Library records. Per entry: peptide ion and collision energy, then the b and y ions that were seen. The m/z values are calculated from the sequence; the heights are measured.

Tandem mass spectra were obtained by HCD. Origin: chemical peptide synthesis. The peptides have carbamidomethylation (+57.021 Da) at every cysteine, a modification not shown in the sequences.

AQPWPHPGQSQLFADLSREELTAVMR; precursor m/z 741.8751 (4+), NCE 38
175.119 : 39 y1
200.103 : 45 b2
652.853 : 37 y11^2
690.397 : 8 y6
710.367 : 19 y12^2
745.885 : 24 y13^2
750.051 : 11 y20^3
819.419 : 40 y14^2
875.961 : 12 y15^2
948.482 : 8 y8
983.507 : 11 y17^2
1076.047 : 10 y19^2
1124.573 : 100 y20^2
1241.629 : 13 y22^2

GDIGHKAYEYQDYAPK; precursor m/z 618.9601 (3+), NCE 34
147.113 : 15 y1
173.056 : 7 b2
244.166 : 100 y2
286.140 : 2 b3
297.150 : 1 y5^2
315.203 : 19 y3
340.180 : 2 b7^2
343.161 : 1 b4
421.711 : 3 b8^2
442.711 : 2 y7^2
478.266 : 20 y4
480.220 : 9 b5
486.233 : 4 b9^2
567.764 : 4 b10^2
593.293 : 22 y5
608.315 : 7 b6
631.794 : 2 b11^2
679.352 : 12 b7
688.330 : 6 y11^2
689.307 : 13 b12^2
721.352 : 20 y6
756.859 : 5 y12^2
770.839 : 1 b13^2
785.370 : 9 y13^2
841.912 : 1 y14^2
842.416 : 8 b8
884.415 : 18 y7
971.458 : 9 b9
1013.457 : 6 y8
1134.521 : 3 b10
1176.521 : 5 y9
1247.558 : 8 y10
1375.653 : 3 y11
1377.607 : 1 b12

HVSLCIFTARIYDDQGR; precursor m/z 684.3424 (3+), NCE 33
175.119 : 15 y1
237.135 : 44 b2
324.167 : 4 b3
360.199 : 41 y3
437.251 : 1 b4
475.226 : 24 y4
590.253 : 1 y5
671.331 : 2 y11^2
710.365 : 2 b6
727.873 : 3 y12^2
753.316 : 2 y6
807.888 : 8 y13^2
846.414 : 5 b14^2
864.430 : 9 y14^2
866.400 : 2 y7
907.946 : 100 y15^2
957.481 : 30 y16^2
958.482 : 13 b8
1341.655 : 5 y11

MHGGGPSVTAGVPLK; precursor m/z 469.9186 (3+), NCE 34
147.113 : 19 y1
260.197 : 9 y2
269.107 : 29 b2
292.692 : 1 y6^2
312.632 : 3 b7^2
326.128 : 5 b3
343.216 : 1 y7^2
357.250 : 100 y3
362.166 : 1 b8^2
383.150 : 4 b4
412.690 : 2 b9^2
440.171 : 26 b5
456.318 : 4 y4
513.340 : 32 y5
537.224 : 2 b6
584.377 : 29 y6
624.256 : 28 b7
685.424 : 28 y7
723.324 : 8 b8
784.493 : 1 y8
824.372 : 1 b9
871.525 : 1 y9
952.431 : 1 b11

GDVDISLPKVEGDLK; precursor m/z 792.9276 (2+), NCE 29
147.113 : 15 y1
173.056 : 4 b2
260.197 : 45 y2
272.124 : 9 b3
375.224 : 2 y3
387.151 : 51 b4
432.245 : 11 y4
443.256 : 4 y8^2
499.798 : 1 y9^2
500.235 : 18 b5
543.314 : 6 y10^2
561.288 : 10 y5
587.267 : 13 b6
599.856 : 20 y11^2
657.369 : 17 y12^2
660.356 : 7 y6
700.351 : 6 b7
706.903 : 21 y13^2
764.417 : 1 y14^2
788.451 : 4 y7
885.504 : 100 y8
998.588 : 21 y9
1024.567 : 4 b10
1085.620 : 65 y10
1153.610 : 5 b11
1198.704 : 10 y11
1313.731 : 10 y12
1325.658 : 24 b13
1438.742 : 3 b14

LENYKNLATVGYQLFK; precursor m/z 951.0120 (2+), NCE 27
147.113 : 9 y1
243.134 : 16 b2
294.181 : 31 y2
357.177 : 46 b3
407.265 : 21 y3
520.240 : 24 b4
524.277 : 1 b9^2
535.324 : 15 y4
602.322 : 6 b11^2
648.335 : 9 b5
683.854 : 4 b12^2
691.396 : 13 y12^2
698.387 : 9 y5
747.883 : 13 b13^2
755.409 : 69 y6
762.378 : 21 b6
772.927 : 16 y13^2
804.425 : 11 b14^2
829.949 : 56 y14^2
854.477 : 23 y7
875.462 : 32 b7
877.959 : 2 b15^2
894.470 : 18 y15^2
946.499 : 24 b8
955.525 : 49 y8
1026.562 : 75 y9
1047.547 : 12 b9
1139.646 : 42 y10
1146.615 : 23 b10
1203.637 : 6 b11
1253.689 : 100 y11
1366.700 : 8 b12
1381.784 : 35 y12
1494.759 : 7 b13
1544.847 : 7 y13
1607.843 : 9 b14
1658.890 : 2 y14
1754.911 : 2 b15

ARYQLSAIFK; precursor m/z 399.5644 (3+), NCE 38
147.113 : 55 y1
196.108 : 1 b3^2
228.146 : 51 b2
260.137 : 3 b4^2
294.181 : 100 y2
360.195 : 4 b6^2
391.209 : 32 b3
407.265 : 18 y3
452.256 : 2 b8^2
478.302 : 17 y4
519.267 : 84 b4
565.334 : 21 y5
632.352 : 8 b5
678.419 : 3 y6
719.383 : 2 b6
790.421 : 1 b7

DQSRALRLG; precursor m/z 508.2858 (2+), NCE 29
189.123 : 6 y2
244.093 : 8 b2
345.224 : 2 y3
386.743 : 2 y7^2
414.228 : 11 b7^2
450.772 : 100 y8^2
470.770 : 5 b8^2
529.346 : 4 y5
671.347 : 2 b6

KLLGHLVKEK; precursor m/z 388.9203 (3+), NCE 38
147.113 : 74 y1
242.186 : 7 b2
275.179 : 11 b5^2
276.155 : 98 y2
308.705 : 3 y5^2
355.270 : 3 b3
377.235 : 49 y6^2
404.250 : 100 y3
405.745 : 36 y7^2
412.292 : 15 b4
462.287 : 17 y8^2
503.319 : 79 y4
518.829 : 3 y9^2
549.351 : 26 b5
616.403 : 53 y5
662.435 : 3 b6
753.462 : 8 y6
761.503 : 3 b7
810.483 : 25 y7
923.567 : 4 y8